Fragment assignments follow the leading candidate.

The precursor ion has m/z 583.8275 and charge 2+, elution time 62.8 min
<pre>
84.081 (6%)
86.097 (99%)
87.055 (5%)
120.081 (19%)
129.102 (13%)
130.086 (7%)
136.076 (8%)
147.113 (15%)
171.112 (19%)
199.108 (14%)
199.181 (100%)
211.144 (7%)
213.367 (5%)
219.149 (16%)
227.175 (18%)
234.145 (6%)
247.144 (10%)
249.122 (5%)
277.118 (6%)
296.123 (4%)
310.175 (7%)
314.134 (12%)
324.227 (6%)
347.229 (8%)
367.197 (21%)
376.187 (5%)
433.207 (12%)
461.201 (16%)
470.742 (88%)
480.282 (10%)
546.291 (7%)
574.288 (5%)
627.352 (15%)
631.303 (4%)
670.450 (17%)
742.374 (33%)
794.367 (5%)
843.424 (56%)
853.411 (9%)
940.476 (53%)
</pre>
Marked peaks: immonium K-NH3 (84.08) | immonium L/I (86.10) | immonium F (120.08) | y1-H2O (129.10) | y1-NH3 (130.09) | immonium Y (136.08) | y1 (147.11) | int(IG) (171.11) | int(PT) (199.11) | a2 (199.18) | int(IP) (211.14) | b2 (227.18) | int(PTD-H2O) (296.12) | y2 (310.18) | int(PTD) (314.13) | b3 (324.23) | y3 (367.20) | int(DFI) (376.19) | int(DFIG) (433.21) | int(PTDF) (461.20) | y8^2 (470.74) | y4 (480.28) | int(PTDFI) (574.29) | y5 (627.35) | int(PTDFIG) (631.30) | y6 (742.37) | y7 (843.42) | y8 (940.48)
Suggested sequence: LIPTDFIGYK (99%)
PTMs: none
Formula: C57H87N11O15
Calculated monoisotopic mass: 1165.6383 Da
Matched intensity: 87%
Cleavages seen: 8 of 9
From protein: Glucose-6-phosphate isomerase (pgi, A0ABU7IRH8)

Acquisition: This one is from Maribacter sp. MAR_2009_72. Protease used: trypsin. Instrument: Q Exactive HF, HCD.